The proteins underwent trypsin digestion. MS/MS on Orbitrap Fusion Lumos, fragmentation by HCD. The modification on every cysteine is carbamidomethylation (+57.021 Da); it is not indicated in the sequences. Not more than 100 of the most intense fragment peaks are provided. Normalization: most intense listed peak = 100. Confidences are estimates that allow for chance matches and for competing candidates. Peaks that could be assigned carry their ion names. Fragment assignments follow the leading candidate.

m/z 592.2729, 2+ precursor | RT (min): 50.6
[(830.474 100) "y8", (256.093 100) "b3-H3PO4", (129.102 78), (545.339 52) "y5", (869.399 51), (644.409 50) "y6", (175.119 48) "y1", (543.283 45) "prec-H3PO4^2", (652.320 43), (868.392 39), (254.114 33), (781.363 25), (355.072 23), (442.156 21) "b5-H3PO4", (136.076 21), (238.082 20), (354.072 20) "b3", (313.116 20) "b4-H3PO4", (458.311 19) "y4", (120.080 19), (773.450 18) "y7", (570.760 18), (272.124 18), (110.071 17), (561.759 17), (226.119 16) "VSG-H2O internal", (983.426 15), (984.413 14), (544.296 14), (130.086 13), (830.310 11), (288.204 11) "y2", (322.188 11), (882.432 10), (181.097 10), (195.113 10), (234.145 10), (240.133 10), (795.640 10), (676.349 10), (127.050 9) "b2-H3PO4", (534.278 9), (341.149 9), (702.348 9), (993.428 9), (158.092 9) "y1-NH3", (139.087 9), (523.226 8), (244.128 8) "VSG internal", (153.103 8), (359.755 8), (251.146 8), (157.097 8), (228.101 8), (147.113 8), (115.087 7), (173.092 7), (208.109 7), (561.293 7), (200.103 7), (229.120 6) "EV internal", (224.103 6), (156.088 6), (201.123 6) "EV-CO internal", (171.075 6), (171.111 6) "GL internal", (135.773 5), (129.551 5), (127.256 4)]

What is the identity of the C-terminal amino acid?
R, arginine.

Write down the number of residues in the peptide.
Its length is 11 residues.

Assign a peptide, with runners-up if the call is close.
S(+79.97)GEGEVSGLLR
Certainty: 0.99

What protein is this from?
Transcription intermediary factor 1-beta (Trim28, Q62318), residues 473 to 483.

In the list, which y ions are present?
y1, y2, y4, y5, y6, y7 and y8.

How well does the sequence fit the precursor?
The error is +2.6 ppm, given a calculated m/z of 592.2714.